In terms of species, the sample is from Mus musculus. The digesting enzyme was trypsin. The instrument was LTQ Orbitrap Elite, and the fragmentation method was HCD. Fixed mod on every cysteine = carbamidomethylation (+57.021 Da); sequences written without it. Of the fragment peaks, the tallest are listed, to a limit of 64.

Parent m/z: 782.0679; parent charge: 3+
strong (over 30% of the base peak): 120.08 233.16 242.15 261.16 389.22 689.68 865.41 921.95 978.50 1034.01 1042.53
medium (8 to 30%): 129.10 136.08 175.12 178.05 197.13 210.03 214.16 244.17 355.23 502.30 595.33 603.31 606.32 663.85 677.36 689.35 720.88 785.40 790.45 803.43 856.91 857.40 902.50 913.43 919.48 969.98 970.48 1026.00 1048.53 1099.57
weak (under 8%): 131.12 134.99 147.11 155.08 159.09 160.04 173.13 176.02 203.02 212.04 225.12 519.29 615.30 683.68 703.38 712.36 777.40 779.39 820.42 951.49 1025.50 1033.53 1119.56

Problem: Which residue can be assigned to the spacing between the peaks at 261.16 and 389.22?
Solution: Spacing 128.06 -> glutamine (Q), residue mass 128.06.

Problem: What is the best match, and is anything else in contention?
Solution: FLQLLCENHNRELQNFLR
Estimated probability: 99%

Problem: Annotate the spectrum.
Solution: Imm-F = 120.08; y1 = 175.12; int(LQ-CO) = 214.16; a2 = 233.16; int(LQ) = 242.15; b2 = 261.16; int(LQL) = 355.23; b3 = 389.22; b4 = 502.30; y9(2+) = 595.33; y10(2+) = 663.85; y11-NH3(2+) = 712.36; y11(2+) = 720.88; y12(2+) = 785.40; y13-NH3(2+) = 856.91; y13-NH3(2+) M+1 = 857.40; y13(2+) = 865.41; y14-NH3(2+) = 913.43; y14(2+) = 921.95; y15-NH3(2+) = 969.98; y15-NH3(2+) M+1 = 970.48; y15(2+) = 978.50; y16-H2O(2+) = 1033.53; y16-NH3(2+) = 1034.01; y16(2+) = 1042.53

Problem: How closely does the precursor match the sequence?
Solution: The expected m/z is 782.0708, making the error -3.7 ppm.